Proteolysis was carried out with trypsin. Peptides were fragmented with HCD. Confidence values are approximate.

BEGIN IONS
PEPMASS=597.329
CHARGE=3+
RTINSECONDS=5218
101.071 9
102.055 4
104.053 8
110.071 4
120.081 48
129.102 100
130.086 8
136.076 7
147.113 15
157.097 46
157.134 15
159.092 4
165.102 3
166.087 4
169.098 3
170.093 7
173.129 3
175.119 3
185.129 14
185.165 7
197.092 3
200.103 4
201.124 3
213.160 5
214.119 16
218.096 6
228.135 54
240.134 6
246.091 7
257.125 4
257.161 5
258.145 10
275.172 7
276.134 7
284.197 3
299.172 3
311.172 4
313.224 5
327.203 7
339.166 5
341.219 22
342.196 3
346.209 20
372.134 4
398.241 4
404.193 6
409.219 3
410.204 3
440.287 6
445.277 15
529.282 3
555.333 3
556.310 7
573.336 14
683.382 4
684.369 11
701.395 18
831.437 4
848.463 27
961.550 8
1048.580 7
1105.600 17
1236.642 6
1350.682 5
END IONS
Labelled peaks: 147.11 (y1), 275.17 (y2), 346.21 (y3), 445.28 (y4), 573.34 (y5), 701.40 (y6), 848.46 (y7), 961.55 (y8), 185.13 (b2), 129.10 (y1-H2O), 130.09 (y1-NH3), 257.16 (y2-H2O), 258.15 (y2-NH3), 556.31 (y5-NH3), 684.37 (y6-NH3), 831.44 (y7-NH3), 157.13 (a2), 284.20 (int(AIV)), 299.17 (int(QVA)), 327.20 (int(IVN)), 398.24 (int(AIVN)), 404.19 (int(FQQ)), 101.07 (immonium Q), 104.05 (immonium M), 120.08 (immonium F)
Leading candidate: IAIVNM(+15.99)GNLFQQVAQK (0.99)
Modified residues: oxidation on M6
Calculated monoisotopic mass: 1788.9556 Da
Bond coverage: 9 of 15
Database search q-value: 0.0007
Order not fixed by the main ion series: I1-A2, I3-N8